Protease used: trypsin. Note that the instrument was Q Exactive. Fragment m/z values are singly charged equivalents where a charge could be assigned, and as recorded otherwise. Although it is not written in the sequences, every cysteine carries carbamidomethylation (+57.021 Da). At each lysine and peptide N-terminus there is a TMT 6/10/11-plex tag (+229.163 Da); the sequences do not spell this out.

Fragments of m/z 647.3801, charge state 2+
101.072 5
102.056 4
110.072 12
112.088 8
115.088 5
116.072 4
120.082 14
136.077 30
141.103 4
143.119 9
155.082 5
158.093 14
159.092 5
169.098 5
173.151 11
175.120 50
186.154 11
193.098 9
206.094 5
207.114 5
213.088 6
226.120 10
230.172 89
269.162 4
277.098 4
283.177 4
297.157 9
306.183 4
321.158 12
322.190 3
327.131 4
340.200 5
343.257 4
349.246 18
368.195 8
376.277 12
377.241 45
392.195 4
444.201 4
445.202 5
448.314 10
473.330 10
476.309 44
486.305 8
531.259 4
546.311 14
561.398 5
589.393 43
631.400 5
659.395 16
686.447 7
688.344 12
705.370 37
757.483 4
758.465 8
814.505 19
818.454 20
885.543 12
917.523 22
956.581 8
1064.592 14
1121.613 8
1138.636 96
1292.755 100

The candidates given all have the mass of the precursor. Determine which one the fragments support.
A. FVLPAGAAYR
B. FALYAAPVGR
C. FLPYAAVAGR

A; FVLPAGAAYR. The matched b and y ions number 12 for A, 3 for B and 3 for C.

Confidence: 99%
Identified fragments: {"175.12": "y1", "705.37": "y7", "818.45": "y8", "917.52": "y9", "377.24": "b1", "476.31": "b2", "589.39": "b3", "686.45": "b4", "757.48": "b5", "814.51": "b6", "885.54": "b7", "956.58": "b8", "158.09": "y1-NH3", "321.16": "y2-NH3", "392.20": "y3-NH3", "688.34": "y7-NH3", "349.25": "a1", "448.31": "a2", "561.40": "a3", "141.10": "internal PA-CO", "169.10": "internal PA", "226.12": "internal PAG", "297.16": "internal PAGA", "368.20": "internal PAGAA", "531.26": "internal PAGAAY", "112.09": "immonium R-NH3", "120.08": "immonium F", "136.08": "immonium Y", "230.17": "cleaved tag"}